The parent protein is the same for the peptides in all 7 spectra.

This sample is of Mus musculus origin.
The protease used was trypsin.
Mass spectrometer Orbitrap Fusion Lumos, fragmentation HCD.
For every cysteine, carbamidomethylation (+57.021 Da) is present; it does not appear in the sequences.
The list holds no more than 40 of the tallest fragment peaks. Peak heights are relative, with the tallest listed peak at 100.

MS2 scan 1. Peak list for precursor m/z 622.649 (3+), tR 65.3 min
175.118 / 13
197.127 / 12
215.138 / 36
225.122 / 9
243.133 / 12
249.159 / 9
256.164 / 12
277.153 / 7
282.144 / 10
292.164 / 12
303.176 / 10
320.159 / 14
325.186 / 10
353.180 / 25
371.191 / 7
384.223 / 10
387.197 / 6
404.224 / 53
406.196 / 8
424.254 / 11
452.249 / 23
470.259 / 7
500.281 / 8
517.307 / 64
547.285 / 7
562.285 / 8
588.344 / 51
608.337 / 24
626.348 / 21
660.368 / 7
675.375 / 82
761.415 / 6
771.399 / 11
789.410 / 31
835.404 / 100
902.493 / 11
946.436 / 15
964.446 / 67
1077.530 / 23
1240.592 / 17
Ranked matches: {"EIGAVK(fo)YLECSALTQR": "highly likely"}
Annotation:
175.118 / 13 <y1>
197.127 / 12 <?>
215.138 / 36 <a2>
225.122 / 9 <b2-H2O>
243.133 / 12 <b2>
249.159 / 9 <int. YL-CO>
256.164 / 12 <int. VK(fo)>
277.153 / 7 <int. YL>
282.144 / 10 <b3-H2O>
292.164 / 12 <int. K(fo)Y-CO>
303.176 / 10 <y2>
320.159 / 14 <int. K(fo)Y>
325.186 / 10 <?>
353.180 / 25 <b4-H2O>
371.191 / 7 <b4>
384.223 / 10 <int. GAVK(fo)>
387.197 / 6 <y3-NH3>
404.224 / 53 <y3>
406.196 / 8 <int. YLE>
424.254 / 11 <?>
452.249 / 23 <b5-H2O>
470.259 / 7 <b5>
500.281 / 8 <y4-NH3>
517.307 / 64 <y4>
547.285 / 7 <?>
562.285 / 8 <int. K(fo)YLE>
588.344 / 51 <y5>
608.337 / 24 <b6-H2O>
626.348 / 21 <b6>
660.368 / 7 <?>
675.375 / 82 <y6>
761.415 / 6 <a7>
771.399 / 11 <b7-H2O>
789.410 / 31 <b7>
835.404 / 100 <y7>
902.493 / 11 <b8>
946.436 / 15 <y8-H2O>
964.446 / 67 <y8>
1077.530 / 23 <y9>
1240.592 / 17 <y10>

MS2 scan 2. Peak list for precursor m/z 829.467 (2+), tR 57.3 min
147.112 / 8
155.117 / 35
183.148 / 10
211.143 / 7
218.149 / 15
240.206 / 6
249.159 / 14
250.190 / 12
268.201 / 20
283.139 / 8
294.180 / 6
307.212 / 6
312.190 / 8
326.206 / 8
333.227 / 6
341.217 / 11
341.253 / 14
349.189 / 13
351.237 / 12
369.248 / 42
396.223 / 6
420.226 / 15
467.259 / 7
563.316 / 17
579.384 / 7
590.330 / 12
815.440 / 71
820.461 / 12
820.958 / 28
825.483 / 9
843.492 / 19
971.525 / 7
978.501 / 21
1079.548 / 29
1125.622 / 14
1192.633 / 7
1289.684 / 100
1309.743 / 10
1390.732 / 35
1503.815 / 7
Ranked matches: {"(+26)-KLTPITYPQGLAMAK": "highly likely"}
Annotation:
147.112 / 8 <y1>
155.117 / 35 <b1>
183.148 / 10 <int. PI-CO>
211.143 / 7 <int. PI>
218.149 / 15 <y2>
240.206 / 6 <a2>
249.159 / 14 <?>
250.190 / 12 <b2-H2O>
268.201 / 20 <b2>
283.139 / 8 <int. PQG>
294.180 / 6 <int. LTP-H2O>
307.212 / 6 <?>
312.190 / 8 <int. LTP>
326.206 / 8 <?>
333.227 / 6 <?>
341.217 / 11 <?>
341.253 / 14 <a3>
349.189 / 13 <y3>
351.237 / 12 <b3-H2O>
369.248 / 42 <b3>
396.223 / 6 <int. PQGL>
420.226 / 15 <y4>
467.259 / 7 <int. PQGLA>
563.316 / 17 <b10^2>
579.384 / 7 <b5>
590.330 / 12 <y6>
815.440 / 71 <y8>
820.461 / 12 <parent-H2O^2>
820.958 / 28 <parent-NH3^2>
825.483 / 9 <b7-H2O>
843.492 / 19 <b7>
971.525 / 7 <?>
978.501 / 21 <y9>
1079.548 / 29 <y10>
1125.622 / 14 <b10>
1192.633 / 7 <y11>
1289.684 / 100 <y12>
1309.743 / 10 <b12>
1390.732 / 35 <y13>
1503.815 / 7 <y14>

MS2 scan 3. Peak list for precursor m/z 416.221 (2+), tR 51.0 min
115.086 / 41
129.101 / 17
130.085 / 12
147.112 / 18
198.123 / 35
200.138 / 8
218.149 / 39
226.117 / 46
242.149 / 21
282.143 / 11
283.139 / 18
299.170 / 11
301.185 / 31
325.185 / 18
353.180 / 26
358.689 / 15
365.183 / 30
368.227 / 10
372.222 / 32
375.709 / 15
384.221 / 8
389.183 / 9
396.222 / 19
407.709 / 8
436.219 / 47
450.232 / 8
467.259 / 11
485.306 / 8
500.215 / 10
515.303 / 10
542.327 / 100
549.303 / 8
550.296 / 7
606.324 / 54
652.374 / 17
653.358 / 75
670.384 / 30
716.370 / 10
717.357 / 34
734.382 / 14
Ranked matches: {"PQGLAM(ox)AK": "almost certain"}
Annotation:
115.086 / 41 <?>
129.101 / 17 <y1-H2O>
130.085 / 12 <y1-NH3>
147.112 / 18 <y1>
198.123 / 35 <a2>
200.138 / 8 <y2-H2O>
218.149 / 39 <y2>
226.117 / 46 <b2>
242.149 / 21 <int. GLA>
282.143 / 11 <?>
283.139 / 18 <b3>
299.170 / 11 <int. QGL>
301.185 / 31 <y3-CH4SO>
325.185 / 18 <?>
353.180 / 26 <?>
358.689 / 15 <?>
365.183 / 30 <y3>
368.227 / 10 <a4>
372.222 / 32 <y4-CH4SO>
375.709 / 15 <?>
384.221 / 8 <parent-CH4SO^2>
389.183 / 9 <int. GLAM(ox)>
396.222 / 19 <b4>
407.709 / 8 <parent-NH3^2>
436.219 / 47 <y4>
450.232 / 8 <b5-NH3>
467.259 / 11 <b5>
485.306 / 8 <y5-CH4SO>
500.215 / 10 <?>
515.303 / 10 <?>
542.327 / 100 <y6-CH4SO>
549.303 / 8 <y5>
550.296 / 7 <b6-CH4SO>
606.324 / 54 <y6>
652.374 / 17 <?>
653.358 / 75 <?>
670.384 / 30 <y7-CH4SO>
716.370 / 10 <?>
717.357 / 34 <y7-NH3>
734.382 / 14 <y7>

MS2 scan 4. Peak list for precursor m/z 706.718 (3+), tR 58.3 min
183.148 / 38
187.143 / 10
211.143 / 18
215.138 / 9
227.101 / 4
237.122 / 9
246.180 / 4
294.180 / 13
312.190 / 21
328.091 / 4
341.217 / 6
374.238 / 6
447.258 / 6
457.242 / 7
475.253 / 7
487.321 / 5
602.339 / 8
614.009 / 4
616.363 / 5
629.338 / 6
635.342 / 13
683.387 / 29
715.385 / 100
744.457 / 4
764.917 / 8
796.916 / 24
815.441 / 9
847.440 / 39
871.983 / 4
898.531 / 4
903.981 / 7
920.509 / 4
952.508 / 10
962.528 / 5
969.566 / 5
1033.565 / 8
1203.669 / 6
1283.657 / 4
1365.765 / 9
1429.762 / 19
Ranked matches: {"LTPITYPQ(deam)GLAM(ox)AKEIGAVK": "almost certain"}
Annotation:
183.148 / 38 <int. PI-CO>
187.143 / 10 <a2>
211.143 / 18 <int. PI>
215.138 / 9 <b2>
227.101 / 4 <int. PQ(deam)>
237.122 / 9 <?>
246.180 / 4 <y2>
294.180 / 13 <b3-H2O>
312.190 / 21 <b3>
328.091 / 4 <?>
341.217 / 6 <int. IGAV>
374.238 / 6 <y4>
447.258 / 6 <?>
457.242 / 7 <?>
475.253 / 7 <int. PITY>
487.321 / 5 <y5>
602.339 / 8 <y12^2>
614.009 / 4 <?>
616.363 / 5 <y6>
629.338 / 6 <?>
635.342 / 13 <y18^3>
683.387 / 29 <y14-CH4SO^2>
715.385 / 100 <y14^2>
744.457 / 4 <y7>
764.917 / 8 <y15-CH4SO^2>
796.916 / 24 <y15^2>
815.441 / 9 <y16-CH4SO^2>
847.440 / 39 <y16^2>
871.983 / 4 <y17-CH4SO^2>
898.531 / 4 <y9-CH4SO>
903.981 / 7 <y17^2>
920.509 / 4 <y18-CH4SO^2>
952.508 / 10 <y18^2>
962.528 / 5 <y9>
969.566 / 5 <y10-CH4SO>
1033.565 / 8 <y10>
1203.669 / 6 <y12>
1283.657 / 4 <?>
1365.765 / 9 <y14-CH4SO>
1429.762 / 19 <y14>

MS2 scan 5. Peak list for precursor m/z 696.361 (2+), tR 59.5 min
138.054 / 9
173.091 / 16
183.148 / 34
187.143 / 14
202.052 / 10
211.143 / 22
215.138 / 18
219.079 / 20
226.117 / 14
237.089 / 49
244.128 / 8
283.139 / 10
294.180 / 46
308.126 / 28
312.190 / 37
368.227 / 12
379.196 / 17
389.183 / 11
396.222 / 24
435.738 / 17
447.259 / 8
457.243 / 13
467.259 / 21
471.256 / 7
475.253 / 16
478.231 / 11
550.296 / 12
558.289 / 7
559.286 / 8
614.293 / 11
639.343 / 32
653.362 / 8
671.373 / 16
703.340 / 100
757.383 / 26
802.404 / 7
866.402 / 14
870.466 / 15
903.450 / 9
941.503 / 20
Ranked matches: {"LTPITYPQGLAM(ox)A": "almost certain"}
Annotation:
138.054 / 9 <?>
173.091 / 16 <y2-CH4SO>
183.148 / 34 <int. PI-CO>
187.143 / 14 <a2>
202.052 / 10 <?>
211.143 / 22 <int. PI>
215.138 / 18 <b2>
219.079 / 20 <y2-H2O>
226.117 / 14 <int. PQ>
237.089 / 49 <y2>
244.128 / 8 <y3-CH4SO>
283.139 / 10 <int. PQG>
294.180 / 46 <b3-H2O>
308.126 / 28 <y3>
312.190 / 37 <b3>
368.227 / 12 <?>
379.196 / 17 <?>
389.183 / 11 <int. YPQ>
396.222 / 24 <int. PQGL>
435.738 / 17 <?>
447.259 / 8 <?>
457.243 / 13 <?>
467.259 / 21 <int. PQGLA>
471.256 / 7 <?>
475.253 / 16 <int. PITY>
478.231 / 11 <y5>
550.296 / 12 <?>
558.289 / 7 <?>
559.286 / 8 <?>
614.293 / 11 <int. PQGLAM(ox)>
639.343 / 32 <y7-CH4SO>
653.362 / 8 <?>
671.373 / 16 <b6-H2O>
703.340 / 100 <y7>
757.383 / 26 <?>
802.404 / 7 <y8-CH4SO>
866.402 / 14 <y8>
870.466 / 15 <?>
903.450 / 9 <y9-CH4SO>
941.503 / 20 <?>

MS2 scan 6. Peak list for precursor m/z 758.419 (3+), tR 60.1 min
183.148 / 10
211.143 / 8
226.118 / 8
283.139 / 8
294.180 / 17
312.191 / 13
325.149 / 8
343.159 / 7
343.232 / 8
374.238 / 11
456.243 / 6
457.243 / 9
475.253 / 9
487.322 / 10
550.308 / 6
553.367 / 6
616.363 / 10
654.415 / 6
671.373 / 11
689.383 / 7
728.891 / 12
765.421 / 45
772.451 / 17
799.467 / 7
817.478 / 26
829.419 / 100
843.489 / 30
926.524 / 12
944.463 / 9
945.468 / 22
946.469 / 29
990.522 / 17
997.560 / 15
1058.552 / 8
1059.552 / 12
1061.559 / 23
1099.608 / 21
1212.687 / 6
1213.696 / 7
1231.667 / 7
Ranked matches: {"KLTPITYPQGLAM(ox)AK(fo)EIGAVK": "highly likely"}
Annotation:
183.148 / 10 <?>
211.143 / 8 <?>
226.118 / 8 <?>
283.139 / 8 <int. PQG>
294.180 / 17 <int. LTP-H2O>
312.191 / 13 <int. LTP>
325.149 / 8 <?>
343.159 / 7 <?>
343.232 / 8 <b3>
374.238 / 11 <y4>
456.243 / 6 <int. K(fo)EIG>
457.243 / 9 <?>
475.253 / 9 <int. PITY>
487.322 / 10 <y5>
550.308 / 6 <b10^2>
553.367 / 6 <b5>
616.363 / 10 <y6>
654.415 / 6 <b6>
671.373 / 11 <?>
689.383 / 7 <?>
728.891 / 12 <y14^2>
765.421 / 45 <?>
772.451 / 17 <y7>
799.467 / 7 <b7-H2O>
817.478 / 26 <b7>
829.419 / 100 <?>
843.489 / 30 <y8>
926.524 / 12 <y9-CH4SO>
944.463 / 9 <?>
945.468 / 22 <?>
946.469 / 29 <?>
990.522 / 17 <y9>
997.560 / 15 <y10-CH4SO>
1058.552 / 8 <?>
1059.552 / 12 <?>
1061.559 / 23 <y10>
1099.608 / 21 <b10>
1212.687 / 6 <b11>
1213.696 / 7 <b11 13C>
1231.667 / 7 <y12>

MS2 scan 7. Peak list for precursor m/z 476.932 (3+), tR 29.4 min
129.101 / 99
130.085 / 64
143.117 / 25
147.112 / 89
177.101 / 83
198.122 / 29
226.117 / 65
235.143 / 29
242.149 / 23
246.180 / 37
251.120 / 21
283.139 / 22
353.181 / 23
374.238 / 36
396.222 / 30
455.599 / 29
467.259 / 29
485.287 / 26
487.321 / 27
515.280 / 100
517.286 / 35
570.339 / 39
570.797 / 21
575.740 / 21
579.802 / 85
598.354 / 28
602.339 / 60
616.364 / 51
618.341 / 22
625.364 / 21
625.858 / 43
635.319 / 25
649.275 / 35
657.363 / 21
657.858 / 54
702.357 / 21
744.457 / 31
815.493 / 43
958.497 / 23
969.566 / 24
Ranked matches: {"PQGLAM(ox)AKEIGAVK": "almost certain"}
Annotation:
129.101 / 99 <y1-H2O>
130.085 / 64 <y1-NH3>
143.117 / 25 <?>
147.112 / 89 <y1>
177.101 / 83 <?>
198.122 / 29 <a2>
226.117 / 65 <b2>
235.143 / 29 <?>
242.149 / 23 <int. GLA>
246.180 / 37 <y2>
251.120 / 21 <?>
283.139 / 22 <b3>
353.181 / 23 <?>
374.238 / 36 <y4>
396.222 / 30 <b4>
455.599 / 29 <parent-CH4SO^3>
467.259 / 29 <b5>
485.287 / 26 <y10-CH4SO^2>
487.321 / 27 <y5>
515.280 / 100 <?>
517.286 / 35 <y10^2>
570.339 / 39 <y12-CH4SO^2>
570.797 / 21 <?>
575.740 / 21 <?>
579.802 / 85 <?>
598.354 / 28 <y6-H2O>
602.339 / 60 <y12^2>
616.364 / 51 <y6>
618.341 / 22 <?>
625.364 / 21 <?>
625.858 / 43 <?>
635.319 / 25 <?>
649.275 / 35 <?>
657.363 / 21 <y13-H2O^2>
657.858 / 54 <y13-NH3^2>
702.357 / 21 <?>
744.457 / 31 <y7>
815.493 / 43 <y8>
958.497 / 23 <?>
969.566 / 24 <y10-CH4SO>

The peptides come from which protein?
Ras-related C3 botulinum toxin substrate 1 (Rac1, P63001).

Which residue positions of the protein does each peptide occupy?
KLTPITYPQGLAMAK (133-147), KLTPITYPQGLAMAKEIGAVK (133-153), LTPITYPQGLAMA (134-146), LTPITYPQGLAMAKEIGAVK (134-153), PQGLAMAK (140-147), PQGLAMAKEIGAVK (140-153), EIGAVKYLECSALTQR (148-163).

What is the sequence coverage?
16%, that is 31 of 192 residues.